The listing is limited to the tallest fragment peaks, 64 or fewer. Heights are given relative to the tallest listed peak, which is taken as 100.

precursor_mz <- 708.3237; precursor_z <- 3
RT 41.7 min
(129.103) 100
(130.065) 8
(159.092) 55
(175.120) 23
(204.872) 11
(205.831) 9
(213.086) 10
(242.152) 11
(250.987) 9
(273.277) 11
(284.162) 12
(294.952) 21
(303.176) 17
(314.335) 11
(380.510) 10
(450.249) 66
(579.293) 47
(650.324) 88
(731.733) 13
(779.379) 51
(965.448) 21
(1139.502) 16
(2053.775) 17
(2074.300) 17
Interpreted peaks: 159.092 = Imm-W | 175.120 = y1 | 303.176 = y2 | 450.249 = y3 | 579.293 = y4 | 650.324 = y5 | 779.379 = y6 | 965.448 = y7 | 1139.502 = b10-H2O
Possible identities:
1. EMKPPTSQEEWEAEFQR picked at isotope +1 (90%)
Modified residues: none
Theoretical neutral mass: 2120.9473 Da
Bonds covered: 7 of 16
Source protein: Heme A synthase COX15 (COX15, Q7KZN9)

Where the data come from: Sample source (organism): Homo sapiens. Protease for the digest: trypsin. MS/MS fragmentation: HCD.